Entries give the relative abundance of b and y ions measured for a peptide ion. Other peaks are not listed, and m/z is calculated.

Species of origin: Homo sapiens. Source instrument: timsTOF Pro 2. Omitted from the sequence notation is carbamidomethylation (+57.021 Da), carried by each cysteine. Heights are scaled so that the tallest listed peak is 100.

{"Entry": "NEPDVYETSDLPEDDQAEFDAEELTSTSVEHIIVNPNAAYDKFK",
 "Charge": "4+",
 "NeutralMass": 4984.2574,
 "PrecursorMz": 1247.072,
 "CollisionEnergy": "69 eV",
 "peakList": [
  {"Mz": 244.093, "rel": 36, "ann": "b2"},
  {"Mz": 294.181, "rel": 45, "ann": "y2"},
  {"Mz": 341.146, "rel": 44, "ann": "b3"},
  {"Mz": 422.276, "rel": 43, "ann": "y3"},
  {"Mz": 456.173, "rel": 41, "ann": "b4"},
  {"Mz": 527.272, "rel": 48, "ann": "y9(2+)"},
  {"Mz": 537.303, "rel": 45, "ann": "y4"},
  {"Mz": 555.241, "rel": 100, "ann": "b5"},
  {"Mz": 584.293, "rel": 54, "ann": "y10(2+)"},
  {"Mz": 633.828, "rel": 30, "ann": "y11(2+)"},
  {"Mz": 690.370, "rel": 33, "ann": "y12(2+)"},
  {"Mz": 700.366, "rel": 61, "ann": "y5"},
  {"Mz": 718.304, "rel": 64, "ann": "b6"},
  {"Mz": 771.404, "rel": 40, "ann": "y6"},
  {"Mz": 815.441, "rel": 53, "ann": "y14(2+)"},
  {"Mz": 842.441, "rel": 22, "ann": "y7"},
  {"Mz": 847.347, "rel": 36, "ann": "b7"},
  {"Mz": 879.962, "rel": 6, "ann": "y15(2+)"},
  {"Mz": 929.497, "rel": 29, "ann": "y16(2+)"},
  {"Mz": 948.395, "rel": 28, "ann": "b8"},
  {"Mz": 956.484, "rel": 24, "ann": "y8"},
  {"Mz": 973.013, "rel": 57, "ann": "y17(2+)"},
  {"Mz": 1023.536, "rel": 28, "ann": "y18(2+)"},
  {"Mz": 1035.427, "rel": 40, "ann": "b9"},
  {"Mz": 1053.536, "rel": 34, "ann": "y9"},
  {"Mz": 1067.052, "rel": 28, "ann": "y19(2+)"},
  {"Mz": 1117.576, "rel": 38, "ann": "y20(2+)"},
  {"Mz": 1150.453, "rel": 20, "ann": "b10"},
  {"Mz": 1167.579, "rel": 40, "ann": "y10"},
  {"Mz": 1174.118, "rel": 22, "ann": "y21(2+)"},
  {"Mz": 1238.640, "rel": 51, "ann": "y22(2+)"},
  {"Mz": 1263.538, "rel": 44, "ann": "b11"},
  {"Mz": 1266.648, "rel": 33, "ann": "y11"},
  {"Mz": 1303.161, "rel": 34, "ann": "y23(2+)"},
  {"Mz": 1338.679, "rel": 25, "ann": "y24(2+)"},
  {"Mz": 1360.590, "rel": 19, "ann": "b12"},
  {"Mz": 1379.732, "rel": 12, "ann": "y12"},
  {"Mz": 1396.193, "rel": 11, "ann": "y25(2+)"},
  {"Mz": 1469.727, "rel": 25, "ann": "y26(2+)"},
  {"Mz": 1489.633, "rel": 22, "ann": "b13"},
  {"Mz": 1492.816, "rel": 14, "ann": "y13"},
  {"Mz": 1534.248, "rel": 42, "ann": "y27(2+)"},
  {"Mz": 1569.767, "rel": 12, "ann": "y28(2+)"},
  {"Mz": 1604.660, "rel": 11, "ann": "b14"},
  {"Mz": 1629.875, "rel": 10, "ann": "y14"},
  {"Mz": 1633.796, "rel": 16, "ann": "y29(2+)"},
  {"Mz": 1719.687, "rel": 5, "ann": "b15"},
  {"Mz": 1748.823, "rel": 43, "ann": "y31(2+)"},
  {"Mz": 1803.774, "rel": 20, "ann": "b32(2+)"},
  {"Mz": 1813.344, "rel": 27, "ann": "y32(2+)"},
  {"Mz": 1847.745, "rel": 5, "ann": "b16"},
  {"Mz": 1861.871, "rel": 24, "ann": "y33(2+)"},
  {"Mz": 1909.850, "rel": 5, "ann": "b34(2+)"},
  {"Mz": 1918.782, "rel": 32, "ann": "b17"}
]}

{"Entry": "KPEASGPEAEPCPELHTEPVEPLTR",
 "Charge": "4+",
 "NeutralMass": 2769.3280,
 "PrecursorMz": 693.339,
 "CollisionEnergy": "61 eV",
 "peakList": [
  {"Mz": 276.167, "rel": 100, "ann": "y2"},
  {"Mz": 308.177, "rel": 13, "ann": "y5(2+)"},
  {"Mz": 334.174, "rel": 53, "ann": "b7(2+)"},
  {"Mz": 486.303, "rel": 81, "ann": "y4"},
  {"Mz": 570.288, "rel": 51, "ann": "b6"},
  {"Mz": 615.346, "rel": 54, "ann": "y5"},
  {"Mz": 759.402, "rel": 88, "ann": "y13(2+)"},
  {"Mz": 796.384, "rel": 66, "ann": "b8"},
  {"Mz": 811.467, "rel": 55, "ann": "y7"},
  {"Mz": 867.421, "rel": 53, "ann": "b9"},
  {"Mz": 1041.557, "rel": 59, "ann": "y9"},
  {"Mz": 1178.616, "rel": 63, "ann": "y10"}
]}

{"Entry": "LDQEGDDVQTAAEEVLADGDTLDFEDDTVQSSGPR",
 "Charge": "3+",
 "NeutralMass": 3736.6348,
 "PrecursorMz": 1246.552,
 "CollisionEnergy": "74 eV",
 "peakList": [
  {"Mz": 229.118, "rel": 19, "ann": "b2"},
  {"Mz": 252.132, "rel": 23, "ann": "y5(2+)"},
  {"Mz": 272.172, "rel": 21, "ann": "y2"},
  {"Mz": 329.193, "rel": 74, "ann": "y3"},
  {"Mz": 357.177, "rel": 20, "ann": "b3"},
  {"Mz": 416.220, "rel": 41, "ann": "y8(2+)"},
  {"Mz": 416.225, "rel": 67, "ann": "y4"},
  {"Mz": 486.219, "rel": 44, "ann": "b4"},
  {"Mz": 503.257, "rel": 62, "ann": "y5"},
  {"Mz": 531.247, "rel": 12, "ann": "y10(2+)"},
  {"Mz": 543.241, "rel": 24, "ann": "b5"},
  {"Mz": 631.316, "rel": 100, "ann": "y6"},
  {"Mz": 658.268, "rel": 35, "ann": "b6"},
  {"Mz": 669.302, "rel": 26, "ann": "y12(2+)"},
  {"Mz": 726.815, "rel": 29, "ann": "y13(2+)"},
  {"Mz": 730.384, "rel": 46, "ann": "y7"},
  {"Mz": 773.295, "rel": 84, "ann": "b7"},
  {"Mz": 783.358, "rel": 29, "ann": "y14(2+)"},
  {"Mz": 831.432, "rel": 46, "ann": "y8"},
  {"Mz": 833.881, "rel": 17, "ann": "y15(2+)"},
  {"Mz": 872.363, "rel": 29, "ann": "b8"},
  {"Mz": 891.395, "rel": 15, "ann": "y16(2+)"},
  {"Mz": 919.906, "rel": 24, "ann": "y17(2+)"},
  {"Mz": 946.459, "rel": 40, "ann": "y9"},
  {"Mz": 977.419, "rel": 32, "ann": "y18(2+)"},
  {"Mz": 1000.422, "rel": 55, "ann": "b9"},
  {"Mz": 1012.938, "rel": 35, "ann": "y19(2+)"},
  {"Mz": 1061.486, "rel": 54, "ann": "y10"},
  {"Mz": 1069.480, "rel": 50, "ann": "y20(2+)"},
  {"Mz": 1101.469, "rel": 22, "ann": "b10"},
  {"Mz": 1119.014, "rel": 18, "ann": "y21(2+)"},
  {"Mz": 1172.507, "rel": 45, "ann": "b11"},
  {"Mz": 1183.535, "rel": 10, "ann": "y22(2+)"},
  {"Mz": 1190.528, "rel": 63, "ann": "y11"},
  {"Mz": 1243.544, "rel": 34, "ann": "b12"},
  {"Mz": 1248.056, "rel": 19, "ann": "y23(2+)"},
  {"Mz": 1283.575, "rel": 39, "ann": "y24(2+)"},
  {"Mz": 1319.094, "rel": 22, "ann": "y25(2+)"},
  {"Mz": 1337.597, "rel": 33, "ann": "y12"},
  {"Mz": 1369.617, "rel": 22, "ann": "y26(2+)"},
  {"Mz": 1372.586, "rel": 6, "ann": "b13"},
  {"Mz": 1433.647, "rel": 23, "ann": "y27(2+)"},
  {"Mz": 1452.624, "rel": 42, "ann": "y13"},
  {"Mz": 1501.629, "rel": 18, "ann": "b14"},
  {"Mz": 1565.708, "rel": 30, "ann": "y14"},
  {"Mz": 1600.697, "rel": 8, "ann": "b15"},
  {"Mz": 1666.755, "rel": 23, "ann": "y15"},
  {"Mz": 1691.240, "rel": 3, "ann": "y32(2+)"},
  {"Mz": 1713.781, "rel": 12, "ann": "b16"},
  {"Mz": 1781.782, "rel": 18, "ann": "y16"},
  {"Mz": 1784.818, "rel": 3, "ann": "b17"},
  {"Mz": 1838.804, "rel": 24, "ann": "y17"},
  {"Mz": 1899.845, "rel": 15, "ann": "b18"},
  {"Mz": 1953.831, "rel": 7, "ann": "y18"},
  {"Mz": 1956.867, "rel": 9, "ann": "b19"}
]}

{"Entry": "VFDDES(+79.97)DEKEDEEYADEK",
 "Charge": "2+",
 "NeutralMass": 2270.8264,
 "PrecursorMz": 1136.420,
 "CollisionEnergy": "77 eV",
 "peakList": [
  {"Mz": 247.144, "rel": 76, "ann": "b2"},
  {"Mz": 276.155, "rel": 100, "ann": "y2"},
  {"Mz": 362.171, "rel": 44, "ann": "b3"},
  {"Mz": 391.182, "rel": 45, "ann": "y3"},
  {"Mz": 462.219, "rel": 77, "ann": "y4"},
  {"Mz": 477.198, "rel": 15, "ann": "b4"},
  {"Mz": 625.283, "rel": 46, "ann": "y5"},
  {"Mz": 754.325, "rel": 43, "ann": "y6"},
  {"Mz": 773.239, "rel": 42, "ann": "b6"},
  {"Mz": 883.368, "rel": 50, "ann": "y7"},
  {"Mz": 998.395, "rel": 60, "ann": "y8"},
  {"Mz": 1127.438, "rel": 43, "ann": "y9"},
  {"Mz": 1274.446, "rel": 14, "ann": "b10"},
  {"Mz": 1384.575, "rel": 27, "ann": "y11"},
  {"Mz": 1389.473, "rel": 16, "ann": "b11"},
  {"Mz": 1499.602, "rel": 18, "ann": "y12"},
  {"Mz": 1647.558, "rel": 43, "ann": "b13"},
  {"Mz": 1881.659, "rel": 9, "ann": "b15"},
  {"Mz": 1996.686, "rel": 16, "ann": "b16"}
]}

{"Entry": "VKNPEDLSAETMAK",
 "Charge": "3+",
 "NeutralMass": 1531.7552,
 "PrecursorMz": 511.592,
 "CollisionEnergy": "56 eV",
 "peakList": [
  {"Mz": 218.150, "rel": 46, "ann": "y2"},
  {"Mz": 228.171, "rel": 59, "ann": "b2"},
  {"Mz": 342.214, "rel": 91, "ann": "b3"},
  {"Mz": 349.190, "rel": 100, "ann": "y3"},
  {"Mz": 369.179, "rel": 74, "ann": "y7(2+)"},
  {"Mz": 439.266, "rel": 36, "ann": "b4"},
  {"Mz": 450.238, "rel": 43, "ann": "y4"},
  {"Mz": 542.269, "rel": 33, "ann": "b10(2+)"},
  {"Mz": 568.309, "rel": 30, "ann": "b5"},
  {"Mz": 579.281, "rel": 71, "ann": "y5"},
  {"Mz": 596.282, "rel": 41, "ann": "y11(2+)"},
  {"Mz": 650.318, "rel": 51, "ann": "y6"},
  {"Mz": 658.314, "rel": 52, "ann": "b12(2+)"},
  {"Mz": 683.336, "rel": 62, "ann": "b6"},
  {"Mz": 737.350, "rel": 37, "ann": "y7"},
  {"Mz": 796.420, "rel": 40, "ann": "b7"},
  {"Mz": 965.461, "rel": 21, "ann": "y9"},
  {"Mz": 1184.579, "rel": 39, "ann": "b11"}
]}

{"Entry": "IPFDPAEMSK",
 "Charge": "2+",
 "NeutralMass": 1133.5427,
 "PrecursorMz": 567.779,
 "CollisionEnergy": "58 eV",
 "peakList": [
  {"Mz": 211.144, "rel": 40, "ann": "b2"},
  {"Mz": 234.145, "rel": 42, "ann": "y2"},
  {"Mz": 358.213, "rel": 16, "ann": "b3"},
  {"Mz": 365.185, "rel": 43, "ann": "y3"},
  {"Mz": 473.239, "rel": 21, "ann": "b4"},
  {"Mz": 494.228, "rel": 6, "ann": "y4"},
  {"Mz": 565.265, "rel": 36, "ann": "y5"},
  {"Mz": 570.292, "rel": 14, "ann": "b5"},
  {"Mz": 662.318, "rel": 100, "ann": "y6"},
  {"Mz": 770.372, "rel": 12, "ann": "b7"},
  {"Mz": 777.345, "rel": 39, "ann": "y7"},
  {"Mz": 924.413, "rel": 33, "ann": "y8"},
  {"Mz": 1021.466, "rel": 11, "ann": "y9"}
]}

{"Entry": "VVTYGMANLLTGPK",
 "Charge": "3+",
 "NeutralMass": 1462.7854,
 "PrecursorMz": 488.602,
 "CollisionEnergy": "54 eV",
 "peakList": [
  {"Mz": 147.113, "rel": 67, "ann": "y1"},
  {"Mz": 199.144, "rel": 66, "ann": "b2"},
  {"Mz": 244.166, "rel": 65, "ann": "y2"},
  {"Mz": 301.187, "rel": 100, "ann": "y3"},
  {"Mz": 402.235, "rel": 47, "ann": "y4"},
  {"Mz": 463.255, "rel": 30, "ann": "b4"},
  {"Mz": 515.319, "rel": 52, "ann": "y5"},
  {"Mz": 628.403, "rel": 44, "ann": "y6"},
  {"Mz": 742.446, "rel": 75, "ann": "y7"},
  {"Mz": 944.523, "rel": 41, "ann": "y9"}
]}

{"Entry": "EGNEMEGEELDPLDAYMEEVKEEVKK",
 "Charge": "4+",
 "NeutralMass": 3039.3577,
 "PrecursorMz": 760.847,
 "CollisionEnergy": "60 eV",
 "peakList": [
  {"Mz": 275.208, "rel": 11, "ann": "y2"},
  {"Mz": 301.114, "rel": 70, "ann": "b3"},
  {"Mz": 374.276, "rel": 51, "ann": "y3"},
  {"Mz": 430.157, "rel": 82, "ann": "b4"},
  {"Mz": 503.319, "rel": 56, "ann": "y4"},
  {"Mz": 561.197, "rel": 65, "ann": "b5"},
  {"Mz": 624.829, "rel": 66, "ann": "y10(2+)"},
  {"Mz": 632.361, "rel": 66, "ann": "y5"},
  {"Mz": 690.240, "rel": 51, "ann": "b6"},
  {"Mz": 706.361, "rel": 57, "ann": "y11(2+)"},
  {"Mz": 747.261, "rel": 24, "ann": "b7"},
  {"Mz": 760.456, "rel": 26, "ann": "y6"},
  {"Mz": 799.393, "rel": 75, "ann": "y13(2+)"},
  {"Mz": 855.935, "rel": 33, "ann": "y14(2+)"},
  {"Mz": 859.525, "rel": 65, "ann": "y7"},
  {"Mz": 876.304, "rel": 12, "ann": "b8"},
  {"Mz": 904.461, "rel": 72, "ann": "y15(2+)"},
  {"Mz": 961.974, "rel": 42, "ann": "y16(2+)"},
  {"Mz": 988.567, "rel": 38, "ann": "y8"},
  {"Mz": 1005.347, "rel": 100, "ann": "b9"},
  {"Mz": 1018.516, "rel": 39, "ann": "y17(2+)"},
  {"Mz": 1117.610, "rel": 34, "ann": "y9"},
  {"Mz": 1176.070, "rel": 37, "ann": "y20(2+)"},
  {"Mz": 1233.458, "rel": 72, "ann": "b11"},
  {"Mz": 1240.591, "rel": 57, "ann": "y21(2+)"},
  {"Mz": 1248.650, "rel": 25, "ann": "y10"},
  {"Mz": 1411.714, "rel": 11, "ann": "y11"},
  {"Mz": 1482.751, "rel": 34, "ann": "y12"},
  {"Mz": 1597.778, "rel": 29, "ann": "y13"},
  {"Mz": 1807.915, "rel": 10, "ann": "y15"}
]}

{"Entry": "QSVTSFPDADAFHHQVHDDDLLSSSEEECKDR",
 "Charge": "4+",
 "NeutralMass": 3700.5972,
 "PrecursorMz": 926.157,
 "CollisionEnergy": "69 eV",
 "peakList": [
  {"Mz": 216.098, "rel": 66, "ann": "b2"},
  {"Mz": 290.146, "rel": 29, "ann": "y2"},
  {"Mz": 315.166, "rel": 48, "ann": "b3"},
  {"Mz": 416.214, "rel": 40, "ann": "b4"},
  {"Mz": 418.241, "rel": 43, "ann": "y3"},
  {"Mz": 503.246, "rel": 38, "ann": "b5"},
  {"Mz": 526.719, "rel": 58, "ann": "y8(2+)"},
  {"Mz": 578.271, "rel": 100, "ann": "y4"},
  {"Mz": 650.314, "rel": 7, "ann": "b6"},
  {"Mz": 707.314, "rel": 38, "ann": "y5"},
  {"Mz": 726.835, "rel": 33, "ann": "y12(2+)"},
  {"Mz": 836.357, "rel": 56, "ann": "y6"},
  {"Mz": 841.862, "rel": 41, "ann": "y14(2+)"},
  {"Mz": 899.376, "rel": 68, "ann": "y15(2+)"},
  {"Mz": 933.431, "rel": 20, "ann": "b9"},
  {"Mz": 965.399, "rel": 16, "ann": "y7"},
  {"Mz": 967.905, "rel": 40, "ann": "y16(2+)"},
  {"Mz": 1052.431, "rel": 16, "ann": "y8"},
  {"Mz": 1081.469, "rel": 39, "ann": "y18(2+)"},
  {"Mz": 1119.495, "rel": 59, "ann": "b11"},
  {"Mz": 1139.463, "rel": 23, "ann": "y9"},
  {"Mz": 1149.998, "rel": 44, "ann": "y19(2+)"},
  {"Mz": 1218.528, "rel": 11, "ann": "y20(2+)"},
  {"Mz": 1226.495, "rel": 86, "ann": "y10"},
  {"Mz": 1282.078, "rel": 55, "ann": "b23(2+)"},
  {"Mz": 1325.594, "rel": 40, "ann": "b24(2+)"},
  {"Mz": 1339.579, "rel": 6, "ann": "y11"},
  {"Mz": 1385.094, "rel": 36, "ann": "y23(2+)"},
  {"Mz": 1403.623, "rel": 24, "ann": "b13"},
  {"Mz": 1420.612, "rel": 34, "ann": "y24(2+)"},
  {"Mz": 1433.631, "rel": 26, "ann": "b26(2+)"},
  {"Mz": 1452.663, "rel": 8, "ann": "y12"},
  {"Mz": 1526.652, "rel": 22, "ann": "y26(2+)"},
  {"Mz": 1567.690, "rel": 32, "ann": "y13"},
  {"Mz": 1682.717, "rel": 18, "ann": "y14"},
  {"Mz": 1797.744, "rel": 35, "ann": "y15"}
]}

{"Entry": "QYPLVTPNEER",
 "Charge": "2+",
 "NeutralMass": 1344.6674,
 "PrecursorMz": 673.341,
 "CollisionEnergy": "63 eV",
 "peakList": [
  {"Mz": 175.119, "rel": 29, "ann": "y1"},
  {"Mz": 292.129, "rel": 30, "ann": "b2"},
  {"Mz": 304.162, "rel": 28, "ann": "y2"},
  {"Mz": 389.182, "rel": 16, "ann": "b3"},
  {"Mz": 433.204, "rel": 20, "ann": "y3"},
  {"Mz": 547.247, "rel": 18, "ann": "y4"},
  {"Mz": 644.300, "rel": 51, "ann": "y5"},
  {"Mz": 745.348, "rel": 24, "ann": "y6"},
  {"Mz": 844.416, "rel": 100, "ann": "y7"},
  {"Mz": 957.500, "rel": 26, "ann": "y8"},
  {"Mz": 1054.553, "rel": 52, "ann": "y9"}
]}

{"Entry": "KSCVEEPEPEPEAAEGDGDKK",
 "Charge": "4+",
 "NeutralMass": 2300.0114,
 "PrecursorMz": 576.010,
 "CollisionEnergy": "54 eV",
 "peakList": [
  {"Mz": 275.208, "rel": 55, "ann": "y2"},
  {"Mz": 376.165, "rel": 68, "ann": "b3"},
  {"Mz": 390.235, "rel": 72, "ann": "y3"},
  {"Mz": 447.256, "rel": 94, "ann": "y4"},
  {"Mz": 475.233, "rel": 57, "ann": "b4"},
  {"Mz": 480.211, "rel": 43, "ann": "b8(2+)"},
  {"Mz": 558.762, "rel": 89, "ann": "y11(2+)"},
  {"Mz": 562.283, "rel": 54, "ann": "y5"},
  {"Mz": 604.276, "rel": 53, "ann": "b5"},
  {"Mz": 619.305, "rel": 66, "ann": "y6"},
  {"Mz": 671.810, "rel": 59, "ann": "y13(2+)"},
  {"Mz": 706.306, "rel": 73, "ann": "b12(2+)"},
  {"Mz": 733.319, "rel": 48, "ann": "b6"},
  {"Mz": 748.347, "rel": 46, "ann": "y7"},
  {"Mz": 819.384, "rel": 29, "ann": "y8"},
  {"Mz": 830.371, "rel": 48, "ann": "b7"},
  {"Mz": 890.421, "rel": 100, "ann": "y9"},
  {"Mz": 959.414, "rel": 39, "ann": "b8"},
  {"Mz": 1019.464, "rel": 29, "ann": "y10"},
  {"Mz": 1116.517, "rel": 65, "ann": "y11"},
  {"Mz": 1245.559, "rel": 46, "ann": "y12"},
  {"Mz": 1342.612, "rel": 72, "ann": "y13"}
]}

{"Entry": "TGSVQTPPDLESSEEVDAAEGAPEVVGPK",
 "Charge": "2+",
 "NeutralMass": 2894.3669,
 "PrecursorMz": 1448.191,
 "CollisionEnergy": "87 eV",
 "peakList": [
  {"Mz": 246.108, "rel": 31, "ann": "b3"},
  {"Mz": 301.187, "rel": 73, "ann": "y3"},
  {"Mz": 345.177, "rel": 58, "ann": "b4"},
  {"Mz": 400.255, "rel": 50, "ann": "y4"},
  {"Mz": 473.235, "rel": 31, "ann": "b5"},
  {"Mz": 499.324, "rel": 93, "ann": "y5"},
  {"Mz": 574.283, "rel": 88, "ann": "b6"},
  {"Mz": 628.366, "rel": 11, "ann": "y6"},
  {"Mz": 671.336, "rel": 70, "ann": "b7"},
  {"Mz": 725.419, "rel": 80, "ann": "y7"},
  {"Mz": 796.456, "rel": 25, "ann": "y8"},
  {"Mz": 853.478, "rel": 94, "ann": "y9"},
  {"Mz": 883.416, "rel": 11, "ann": "b9"},
  {"Mz": 982.520, "rel": 11, "ann": "y10"},
  {"Mz": 996.500, "rel": 63, "ann": "b10"},
  {"Mz": 1053.557, "rel": 69, "ann": "y11"},
  {"Mz": 1124.595, "rel": 74, "ann": "y12"},
  {"Mz": 1125.542, "rel": 56, "ann": "b11"},
  {"Mz": 1212.574, "rel": 100, "ann": "b12"},
  {"Mz": 1239.622, "rel": 31, "ann": "y13"},
  {"Mz": 1557.692, "rel": 13, "ann": "b15"},
  {"Mz": 1656.760, "rel": 44, "ann": "b16"},
  {"Mz": 1683.807, "rel": 49, "ann": "y17"},
  {"Mz": 1770.839, "rel": 62, "ann": "y18"},
  {"Mz": 1771.787, "rel": 38, "ann": "b17"}
]}

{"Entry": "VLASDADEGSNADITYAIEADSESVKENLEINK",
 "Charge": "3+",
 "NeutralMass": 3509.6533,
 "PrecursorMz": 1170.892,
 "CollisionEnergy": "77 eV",
 "peakList": [
  {"Mz": 213.160, "rel": 100, "ann": "b2"},
  {"Mz": 261.156, "rel": 60, "ann": "y2"},
  {"Mz": 284.197, "rel": 50, "ann": "b3"},
  {"Mz": 374.240, "rel": 56, "ann": "y3"},
  {"Mz": 486.256, "rel": 30, "ann": "b5"},
  {"Mz": 503.282, "rel": 66, "ann": "y4"},
  {"Mz": 616.366, "rel": 26, "ann": "y5"},
  {"Mz": 672.320, "rel": 23, "ann": "b7"},
  {"Mz": 730.409, "rel": 82, "ann": "y6"},
  {"Mz": 801.362, "rel": 24, "ann": "b8"},
  {"Mz": 852.918, "rel": 54, "ann": "y15(2+)"},
  {"Mz": 858.384, "rel": 11, "ann": "b9"},
  {"Mz": 859.452, "rel": 76, "ann": "y7"},
  {"Mz": 987.547, "rel": 38, "ann": "y8"},
  {"Mz": 1059.459, "rel": 44, "ann": "b11"},
  {"Mz": 1130.496, "rel": 38, "ann": "b12"},
  {"Mz": 1173.647, "rel": 29, "ann": "y10"},
  {"Mz": 1283.630, "rel": 79, "ann": "y23(2+)"},
  {"Mz": 1302.690, "rel": 10, "ann": "y11"},
  {"Mz": 1327.146, "rel": 92, "ann": "y24(2+)"},
  {"Mz": 1355.656, "rel": 51, "ann": "y25(2+)"},
  {"Mz": 1420.178, "rel": 52, "ann": "y26(2+)"},
  {"Mz": 1477.691, "rel": 34, "ann": "y27(2+)"},
  {"Mz": 1513.210, "rel": 78, "ann": "y28(2+)"},
  {"Mz": 1570.723, "rel": 10, "ann": "y29(2+)"},
  {"Mz": 1614.239, "rel": 29, "ann": "y30(2+)"},
  {"Mz": 1704.829, "rel": 46, "ann": "y15"}
]}